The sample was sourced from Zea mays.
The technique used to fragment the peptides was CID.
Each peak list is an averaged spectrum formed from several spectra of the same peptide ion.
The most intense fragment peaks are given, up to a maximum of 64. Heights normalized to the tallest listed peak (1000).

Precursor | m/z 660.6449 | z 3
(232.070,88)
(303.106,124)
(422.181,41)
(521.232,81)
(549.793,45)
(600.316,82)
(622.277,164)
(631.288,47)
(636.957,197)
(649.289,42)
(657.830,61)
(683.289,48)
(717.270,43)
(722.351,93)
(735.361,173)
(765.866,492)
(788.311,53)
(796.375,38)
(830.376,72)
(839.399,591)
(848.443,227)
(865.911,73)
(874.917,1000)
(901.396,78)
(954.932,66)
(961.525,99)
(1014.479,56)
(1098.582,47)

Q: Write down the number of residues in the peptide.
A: Residue count: 18.

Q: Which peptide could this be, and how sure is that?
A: AC[Carbamidomethyl]AFSEDTHLLLTGGMEK, very strong

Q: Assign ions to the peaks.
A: 232.070 (b2); 303.106 (b3); 521.232 (y5); 549.793 (y10++); 600.316 (y11++); 622.277 (y6); 636.957 (y17+++); 657.830 (y12++); 722.351 (y13++); 735.361 (y7); 765.866 (y14++); 839.399 (y15++); 848.443 (y8); 865.911 (y16-H2O++); 874.917 (y16++); 954.932 (y17++); 961.525 (y9); 1098.582 (y10)